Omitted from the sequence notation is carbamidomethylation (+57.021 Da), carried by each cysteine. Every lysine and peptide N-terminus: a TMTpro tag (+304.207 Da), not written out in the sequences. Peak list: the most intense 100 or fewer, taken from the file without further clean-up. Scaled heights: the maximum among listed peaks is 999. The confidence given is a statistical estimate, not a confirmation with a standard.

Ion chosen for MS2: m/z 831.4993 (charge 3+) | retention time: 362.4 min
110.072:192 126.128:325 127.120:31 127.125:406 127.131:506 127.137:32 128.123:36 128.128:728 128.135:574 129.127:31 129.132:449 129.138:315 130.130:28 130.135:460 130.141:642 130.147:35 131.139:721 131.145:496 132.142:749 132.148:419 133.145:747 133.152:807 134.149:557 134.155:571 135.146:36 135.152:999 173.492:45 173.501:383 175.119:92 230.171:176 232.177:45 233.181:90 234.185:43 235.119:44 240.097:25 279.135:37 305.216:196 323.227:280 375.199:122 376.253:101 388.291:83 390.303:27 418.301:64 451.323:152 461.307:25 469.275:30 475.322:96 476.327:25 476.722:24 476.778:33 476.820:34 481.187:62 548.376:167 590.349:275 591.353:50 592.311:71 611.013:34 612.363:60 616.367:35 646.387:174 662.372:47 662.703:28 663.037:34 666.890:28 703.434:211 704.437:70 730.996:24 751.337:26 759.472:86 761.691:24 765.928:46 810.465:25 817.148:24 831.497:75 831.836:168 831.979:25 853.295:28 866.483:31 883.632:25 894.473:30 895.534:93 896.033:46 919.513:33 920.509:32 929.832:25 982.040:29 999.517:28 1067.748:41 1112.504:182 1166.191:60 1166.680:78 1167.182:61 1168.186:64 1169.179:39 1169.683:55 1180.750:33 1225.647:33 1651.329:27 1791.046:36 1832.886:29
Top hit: AVDIPHMDIEALKK (confidence 99%)
Modifications: only the fixed ones; Theoretical neutral mass: 2491.4654 Da; Mass error: +4.3 ppm; Bond coverage: 9 of 13; Protein match: Large ribosomal subunit protein uL1 (Rpl10a, P53026); Residues: 79-92; Neutral mass: 2491.476 Da
Peak assignments: {"451.323": "y1", "883.632": "y2", "1067.748": "y4", "895.534": "y10 2+", "376.253": "b1", "475.322": "b2", "590.349": "b3", "703.434": "b4", "469.275": "b6 2+", "592.311": "b8 2+", "831.497": "parent 3+", "481.187": "int PHMD", "110.072": "immonium H", "305.216": "whole tag", "126.128": "reporter", "127.120": "reporter", "127.125": "reporter", "127.131": "reporter", "127.137": "reporter", "128.123": "reporter", "128.128": "reporter", "128.135": "reporter", "129.127": "reporter", "129.132": "reporter", "129.138": "reporter", "130.130": "reporter", "130.135": "reporter", "130.141": "reporter", "130.147": "reporter", "131.139": "reporter", "131.145": "reporter", "132.142": "reporter", "132.148": "reporter", "133.145": "reporter", "133.152": "reporter", "134.149": "reporter", "134.155": "reporter", "135.146": "reporter", "135.152": "reporter", "476.327": "b2 13C", "591.353": "b3 13C", "704.437": "b4 13C", "831.836": "parent 3+ 13C", "896.033": "y10 2+ 13C"}

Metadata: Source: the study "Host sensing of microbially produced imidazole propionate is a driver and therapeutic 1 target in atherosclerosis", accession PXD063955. The sample material stems from Mus musculus. Protease: trypsin. Fragmentation by HCD; spectra measured on Orbitrap Fusion.